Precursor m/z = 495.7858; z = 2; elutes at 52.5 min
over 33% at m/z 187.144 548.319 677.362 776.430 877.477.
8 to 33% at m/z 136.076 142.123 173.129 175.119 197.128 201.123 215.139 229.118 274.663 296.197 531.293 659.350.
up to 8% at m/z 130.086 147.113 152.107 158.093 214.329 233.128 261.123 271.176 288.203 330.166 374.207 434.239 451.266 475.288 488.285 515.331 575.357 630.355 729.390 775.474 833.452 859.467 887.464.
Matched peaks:
175.119 → y1
288.203 → y2
451.266 → y3
548.319 → y4
274.663 → y4^2+
677.362 → y5
776.430 → y6
877.477 → y7
215.139 → b2
158.093 → y1-NH3
271.176 → y2-NH3
434.239 → y3-NH3
531.293 → y4-NH3
659.350 → y5-H2O
859.467 → y7-H2O
197.128 → b2-H2O
296.197 → b3-H2O
187.144 → a2
173.129 → int(TV-CO)
201.123 → int(TV)
229.118 → int(VE)
233.128 → int(PY-CO)
261.123 → int(PY)
330.166 → int(TVE)
374.207 → int(PYL)
136.076 → Y immonium
Candidate peptides:
  ITVEPYLR (prob. 0.99)
Chemical formula: C46H75N11O13 | Mass error: +2.5 ppm | Share of listed intensity explained: 89% | Bond coverage: 7 of 7 | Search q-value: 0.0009 | Observed mass: 989.557 Da | Order taken from the database: none

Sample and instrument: enzyme=trypsin. The measurements were made on Q Exactive.